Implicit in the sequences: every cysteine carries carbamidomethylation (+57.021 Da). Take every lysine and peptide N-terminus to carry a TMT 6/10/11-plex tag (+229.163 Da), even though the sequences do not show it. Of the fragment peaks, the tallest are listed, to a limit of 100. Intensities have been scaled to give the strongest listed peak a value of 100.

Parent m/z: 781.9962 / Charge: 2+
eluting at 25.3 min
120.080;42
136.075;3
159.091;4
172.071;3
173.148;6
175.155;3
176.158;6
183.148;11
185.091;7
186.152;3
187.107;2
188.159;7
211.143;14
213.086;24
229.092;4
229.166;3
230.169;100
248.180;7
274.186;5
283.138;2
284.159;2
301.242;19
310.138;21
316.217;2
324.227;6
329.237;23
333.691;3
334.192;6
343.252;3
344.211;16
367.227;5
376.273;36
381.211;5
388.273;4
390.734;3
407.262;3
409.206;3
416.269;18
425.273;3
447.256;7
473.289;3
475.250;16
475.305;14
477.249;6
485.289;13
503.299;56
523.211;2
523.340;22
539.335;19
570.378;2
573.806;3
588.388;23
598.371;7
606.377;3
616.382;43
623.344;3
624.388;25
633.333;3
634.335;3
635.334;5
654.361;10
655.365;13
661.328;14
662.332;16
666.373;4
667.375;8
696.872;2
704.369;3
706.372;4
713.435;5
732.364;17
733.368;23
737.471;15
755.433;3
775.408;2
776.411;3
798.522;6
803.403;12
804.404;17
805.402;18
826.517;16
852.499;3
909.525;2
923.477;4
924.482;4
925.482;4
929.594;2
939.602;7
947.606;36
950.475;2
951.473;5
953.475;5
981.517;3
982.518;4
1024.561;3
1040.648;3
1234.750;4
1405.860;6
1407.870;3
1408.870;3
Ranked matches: {"VSSLPIITFK": 0.99}
Modifications: only the fixed ones
Chemical formula: C69[13C]8H129N13[15N]2O18
Calculated monoisotopic mass: 1561.9849 Da
Error: -4.5 ppm
Bond coverage: 9 of 9
Measured neutral mass: 1561.978 Da
Interpreted peaks: 376.273 = y1, 523.340 = y2, 624.388 = y3, 737.471 = y4, 947.606 = y6, 1234.750 = y9, 329.237 = b1, 416.269 = b2, 503.299 = b3, 616.382 = b4, 713.435 = b5, 826.517 = b6, 939.602 = b7, 1040.648 = b8, 606.377 = y3-H2O, 929.594 = y6-H2O, 485.289 = b3-H2O, 598.371 = b4-H2O, 301.242 = a1, 388.273 = a2, 475.305 = a3, 588.388 = a4, 798.522 = a6, 183.148 = int LP-CO, 211.143 = int LP, 324.227 = int LPI, 425.273 = int PIIT, 120.080 = F immonium, 230.169 = cleaved tag
Likely also present: NMWAAFPPDVGGNVDYK, 3+, precursor 780.40. Ions: 475.250 = b2, 539.335 = y2, 654.361 = y3, 661.328 = b3, 732.364 = b4, 803.403 = b5, 950.475 = b6, 981.517 = y7

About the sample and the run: Digestion of the proteins employed trypsin. Fragmentation was done with HCD.